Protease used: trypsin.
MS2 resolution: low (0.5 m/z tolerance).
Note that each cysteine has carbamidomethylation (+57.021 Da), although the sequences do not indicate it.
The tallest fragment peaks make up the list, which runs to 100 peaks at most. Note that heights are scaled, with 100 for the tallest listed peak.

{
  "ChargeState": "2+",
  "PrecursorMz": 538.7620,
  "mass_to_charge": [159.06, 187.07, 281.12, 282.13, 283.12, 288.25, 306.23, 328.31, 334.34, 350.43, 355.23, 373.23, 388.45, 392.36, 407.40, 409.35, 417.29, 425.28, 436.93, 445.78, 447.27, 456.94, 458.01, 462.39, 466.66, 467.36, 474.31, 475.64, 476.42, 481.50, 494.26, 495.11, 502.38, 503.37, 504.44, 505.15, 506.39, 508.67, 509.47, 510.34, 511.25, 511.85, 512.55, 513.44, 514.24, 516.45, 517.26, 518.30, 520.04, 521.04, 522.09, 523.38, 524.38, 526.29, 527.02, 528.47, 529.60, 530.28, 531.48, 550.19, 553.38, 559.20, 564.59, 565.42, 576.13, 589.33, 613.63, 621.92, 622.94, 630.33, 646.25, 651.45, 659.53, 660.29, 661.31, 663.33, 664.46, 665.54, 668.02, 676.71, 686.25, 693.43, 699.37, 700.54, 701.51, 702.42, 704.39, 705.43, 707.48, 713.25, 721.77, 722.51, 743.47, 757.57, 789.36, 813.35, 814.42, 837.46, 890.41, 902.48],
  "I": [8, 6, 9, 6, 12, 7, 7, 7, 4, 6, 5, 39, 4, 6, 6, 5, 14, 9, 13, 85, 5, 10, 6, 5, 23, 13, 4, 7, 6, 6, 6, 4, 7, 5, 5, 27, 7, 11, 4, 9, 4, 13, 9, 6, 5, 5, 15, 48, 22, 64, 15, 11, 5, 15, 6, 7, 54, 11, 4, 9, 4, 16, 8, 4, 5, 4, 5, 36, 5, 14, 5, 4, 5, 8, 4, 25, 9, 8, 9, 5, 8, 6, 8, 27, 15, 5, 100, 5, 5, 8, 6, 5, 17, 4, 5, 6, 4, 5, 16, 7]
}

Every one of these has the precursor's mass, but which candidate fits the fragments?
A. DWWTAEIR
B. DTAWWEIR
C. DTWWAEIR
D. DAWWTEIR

Candidate D: DAWWTEIR. Matched b and y ion counts: 8 for A, 7 for B, 7 for C and 13 for D.

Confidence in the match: 0.99
Peak identities:
* 288.25 = y(2)
* 417.29 = y(3)
* 518.30 = y(4)
* 704.39 = y(5)
* 890.41 = y(6)
* 445.78 = y(6)^2
* 187.07 = b(2)
* 373.23 = b(3)
* 559.20 = b(4)
* 660.29 = b(5)
* 789.36 = b(6)
* 902.48 = b(7)
* 355.23 = b(3)-18
* 529.60 = precursor-18^2
* 661.31 = b(5) iso1
* 705.43 = y(5) iso1